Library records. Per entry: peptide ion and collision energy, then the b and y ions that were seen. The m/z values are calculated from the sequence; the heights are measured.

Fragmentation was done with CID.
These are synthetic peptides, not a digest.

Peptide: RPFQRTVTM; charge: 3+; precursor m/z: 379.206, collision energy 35
150.058 19 y1+
201.118 1 b3++
251.106 13 y2+
254.161 10 b2+
265.148 3 b4++
304.165 2 y5++
343.198 5 b5++
350.174 2 y3+
368.195 5 y6++
401.230 1 b3+
441.729 22 y7++
443.256 44 b7++
493.780 100 b8++
529.288 2 b4+
607.323 2 y5+
685.389 1 b5+
735.382 1 y6+
979.503 1 y8+

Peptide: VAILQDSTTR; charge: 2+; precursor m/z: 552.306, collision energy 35
171.113 7 b2+
175.119 1 y1+
276.167 6 y2+
284.197 36 b3+
354.170 2 y6++
377.214 9 y3+
397.281 26 b4+
410.712 5 y7++
464.246 18 y4+
467.254 70 y8++
502.772 8 y9++
525.340 20 b5+
579.273 52 y5+
640.366 10 b6+
707.332 100 y6+
727.398 4 b7+
820.416 82 y7+
828.446 3 b8+
929.494 2 b9+
933.500 36 y8+
1004.537 5 y9+

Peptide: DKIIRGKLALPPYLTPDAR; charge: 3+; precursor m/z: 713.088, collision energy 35
244.129 1 b2+
246.156 28 y2+
280.145 1 y5++
342.214 1 b6++
357.213 2 b3+
361.183 1 y3+
406.261 1 b7++
418.219 1 y7++
458.236 3 y4+
462.803 3 b8++
466.745 4 y8++
470.297 1 b4+
498.322 4 b9++
515.272 58 y9++
554.864 22 b10++
559.283 5 y5+
571.814 3 y10++
603.390 22 b11++
607.332 3 y11++
626.398 7 b5+
651.916 5 b12++
663.874 2 y12++
672.367 8 y6+
733.448 6 b13++
756.433 3 y14++
789.990 5 b14++
811.515 3 b7+
834.483 6 y15++
835.431 7 y7+
840.514 8 b15++
889.040 8 b16++
891.025 5 y16++
924.599 3 b8+
932.484 24 y8+
946.554 100 b17++
947.567 50 y17++
995.636 4 b9+
1011.615 1 y18++
1029.536 28 y9+
1108.720 48 b10+
1142.620 1 y10+
1205.773 1 b11+
1213.658 1 y11+
1302.826 1 b12+
1326.742 1 y12+
1454.837 1 y13+
1465.889 1 b13+

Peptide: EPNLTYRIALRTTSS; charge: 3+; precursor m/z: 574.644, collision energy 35
193.082 4 y2+
227.103 5 b2+
276.143 1 y5++
294.130 1 y3+
332.685 2 y6++
341.146 2 b3+
368.203 3 y7++
395.177 4 y4+
454.230 1 b4+
494.267 6 b8++
502.796 16 y9++
529.785 3 b9++
551.278 20 y5+
555.277 17 b5+
584.328 21 y10++
586.327 1 b10++
634.852 100 y11++
664.362 32 y6+
664.378 32 b11++
691.394 8 y12++
714.902 1 b12++
718.341 2 b6+
735.400 16 y7+
748.415 8 y13++
765.425 1 b13++
808.941 3 b14++
848.484 4 y8+
874.442 1 b7+
987.526 1 b8+
1004.585 1 y9+
1058.563 1 b9+

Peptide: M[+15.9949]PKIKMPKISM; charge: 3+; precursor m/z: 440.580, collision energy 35
150.058 8 y1+
187.099 2 b3++
237.090 7 y2+
245.095 4 b2+
288.165 27 y5++
307.688 10 b5++
350.174 4 y3+
353.685 28 y6++
373.190 60 b3+
373.209 60 b6++
417.732 2 y7++
474.274 12 y8++
478.269 5 y4+
485.782 6 b8++
486.274 8 b4+
538.322 10 y9++
542.324 14 b9++
575.322 100 y5+
585.841 38 b10++
586.848 17 y10++
614.369 21 b5+
706.363 11 y6+
745.410 5 b6+
834.458 1 y7+
842.463 1 b7+
947.542 1 y8+

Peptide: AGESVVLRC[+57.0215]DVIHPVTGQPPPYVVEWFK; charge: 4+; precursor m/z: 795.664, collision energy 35
258.108 1 b3+
294.181 1 y2+
345.140 1 b4+
354.689 1 y5++
404.224 1 y6++
406.735 1 b8++
444.209 1 b5+
480.261 1 y3+
485.755 1 y7++
534.282 4 y8++
543.277 1 b6+
544.264 1 b10++
578.638 1 b16+++
582.808 7 y9++
597.645 1 b17+++
609.303 2 y4+
627.661 1 y16+++
631.334 100 y10++
640.332 6 b18+++
650.340 1 b12++
656.361 1 b7+
665.356 1 y17+++
698.379 1 y18+++
705.034 7 b20+++
708.372 5 y5+
723.874 1 y12++
737.384 1 b21+++
767.396 2 b14++
774.398 2 y13++
807.440 4 y6+
812.462 1 b8+
816.930 1 b15++
823.932 1 y14++
824.762 1 b23+++
857.784 1 b24+++
872.459 1 y15++
879.793 1 y22+++
895.965 4 b17++
900.799 1 b25+++
912.816 1 y23+++
940.988 1 y16++
945.839 2 y24+++
962.825 1 b26+++
970.503 3 y7+
972.493 1 b9+
974.849 1 y25+++
1008.520 3 b19++
1011.848 2 b27+++
1017.864 1 y26+++
1036.871 1 y27+++
1047.065 1 y18++
1067.556 12 y8+
1087.520 1 b10+
1104.578 1 y19++
1105.573 1 b21++
1164.609 10 y9+
1187.105 1 b22++
1236.639 1 b23++
1261.662 3 y10+
1262.644 2 y21++
1286.173 1 b24++
1299.673 1 b12+
1436.731 1 b13+
1443.734 1 b26++

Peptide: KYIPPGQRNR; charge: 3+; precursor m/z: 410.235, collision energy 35
145.085 1 y2++
146.586 1 b2++
175.119 2 y1+
223.135 1 y3++
289.162 1 y2+
292.166 2 b2+
300.181 1 b5++
315.675 2 y5++
328.692 1 b6++
364.202 6 y6++
392.721 4 b7++
412.728 5 y7++
445.263 1 y3+
469.270 26 y8++
470.772 1 b8++
502.302 1 b4+
527.793 1 b9++
550.802 100 y9++
573.322 1 y4+
727.396 1 y6+
824.449 1 y7+

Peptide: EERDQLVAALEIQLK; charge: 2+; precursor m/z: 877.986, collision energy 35
259.092 1 b2+
260.197 4 y2+
388.255 8 y3+
415.194 2 b3+
443.274 1 y8++
471.238 7 b8++
501.340 24 y4+
506.757 9 b9++
530.221 16 b4+
549.350 4 y10++
563.299 11 b10++
613.379 4 y11++
627.820 25 b11++
630.382 24 y5+
658.279 13 b5+
684.362 9 b12++
743.466 27 y6+
748.391 3 b13++
748.943 37 y13++
771.363 13 b6+
804.933 24 b14++
813.465 100 y14++
814.503 26 y7+
870.432 34 b7+
885.540 13 y8+
941.469 24 b8+
984.609 18 y9+
1012.506 43 b9+
1097.693 14 y10+
1125.590 42 b10+
1225.751 14 y11+
1254.632 67 b11+
1340.778 7 y12+
1367.717 32 b12+
1495.775 29 b13+
1496.880 6 y13+
1608.859 19 b14+
1625.922 1 y14+

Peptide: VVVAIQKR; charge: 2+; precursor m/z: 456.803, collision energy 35
175.119 3 y1+
199.144 23 b2+
272.682 3 y4++
298.213 9 b3+
303.214 4 y2+
308.200 7 y5++
357.735 100 y6++
369.250 7 b4+
407.269 21 y7++
431.272 14 y3+
482.334 2 b5+
544.357 23 y4+
610.392 2 b6+
615.394 43 y5+
714.462 63 y6+
738.487 1 b7+
813.531 1 y7+